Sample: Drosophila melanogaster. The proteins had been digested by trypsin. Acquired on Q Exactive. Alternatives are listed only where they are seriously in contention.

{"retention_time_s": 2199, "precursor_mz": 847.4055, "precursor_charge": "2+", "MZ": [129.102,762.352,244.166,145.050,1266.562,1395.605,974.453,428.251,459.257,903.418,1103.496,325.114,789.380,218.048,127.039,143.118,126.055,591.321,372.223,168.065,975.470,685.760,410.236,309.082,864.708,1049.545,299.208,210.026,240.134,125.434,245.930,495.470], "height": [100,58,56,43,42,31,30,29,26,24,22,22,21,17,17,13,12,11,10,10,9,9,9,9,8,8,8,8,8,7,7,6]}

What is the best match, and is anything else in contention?
AVKEYEANGGTDSGAPK
Conf.: very high

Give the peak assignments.
- 129.102: y1-H2O
- 762.352: y15++
- 244.166: y2
- 1266.562: y13
- 1395.605: y14
- 974.453: y11
- 428.251: b4
- 459.257: y5
- 903.418: y10
- 1103.496: y12
- 789.380: y9
- 143.118: a2
- 591.321: b5
- 372.223: y4
- 410.236: b4-H2O
- 299.208: b3

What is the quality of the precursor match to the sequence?
Using the theoretical m/z of 847.4050, one obtains an error of +0.6 ppm.

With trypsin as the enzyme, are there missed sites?
Yes, 1; the enzyme did not cut after K3.